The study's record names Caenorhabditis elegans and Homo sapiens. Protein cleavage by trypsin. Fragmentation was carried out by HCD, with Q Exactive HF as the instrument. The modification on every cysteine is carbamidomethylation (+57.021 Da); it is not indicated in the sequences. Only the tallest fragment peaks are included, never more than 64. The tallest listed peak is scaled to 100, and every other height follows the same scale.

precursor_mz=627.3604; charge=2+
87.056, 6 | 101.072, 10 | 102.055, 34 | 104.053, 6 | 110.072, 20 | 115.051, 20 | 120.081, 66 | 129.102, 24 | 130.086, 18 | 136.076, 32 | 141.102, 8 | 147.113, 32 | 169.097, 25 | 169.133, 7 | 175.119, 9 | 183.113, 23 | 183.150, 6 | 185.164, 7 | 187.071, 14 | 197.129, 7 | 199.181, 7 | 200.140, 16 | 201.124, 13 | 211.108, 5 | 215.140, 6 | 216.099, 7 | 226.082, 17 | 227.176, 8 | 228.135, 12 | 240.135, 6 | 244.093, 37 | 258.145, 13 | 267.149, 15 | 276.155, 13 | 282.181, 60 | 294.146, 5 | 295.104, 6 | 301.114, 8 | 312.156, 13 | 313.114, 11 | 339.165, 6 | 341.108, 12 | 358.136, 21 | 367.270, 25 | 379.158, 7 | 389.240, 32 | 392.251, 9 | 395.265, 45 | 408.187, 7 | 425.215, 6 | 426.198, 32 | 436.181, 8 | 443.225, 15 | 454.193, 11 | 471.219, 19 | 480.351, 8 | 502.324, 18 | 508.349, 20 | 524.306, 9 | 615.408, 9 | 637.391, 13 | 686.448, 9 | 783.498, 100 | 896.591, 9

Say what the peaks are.
a2: 87.056
E immonium: 102.055
b2: 115.051
y1-H2O: 129.102
y1-NH3: 130.086
y1: 147.113
a3: 216.099
b3-H2O: 226.082
b3: 244.093
y2-H2O: 258.145
y2: 276.155
int. LPA: 282.181
int. GEN: 301.114
b4-NH3: 341.108
b4: 358.136
y3: 389.240
y7^2: 392.251
int. LPAL: 395.265
a5: 443.225
b5-NH3: 454.193
b5: 471.219
y4: 502.324
int. PALIL: 508.349
y5: 615.408
int. PALILE: 637.391
y6: 686.448
y7: 783.498

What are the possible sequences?
* GGENLPALILEK (very high)

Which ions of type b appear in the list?
b2, b3, b4 and b5.

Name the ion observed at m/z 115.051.
m/z 115.051 represents b2, namely the first 2 residues (GG), charge 1+.

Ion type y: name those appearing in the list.
y1, y2, y3, y4, y5, y6 and y7.

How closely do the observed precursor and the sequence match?
The mass error is +2.8 ppm, as the calculated m/z is 627.3586.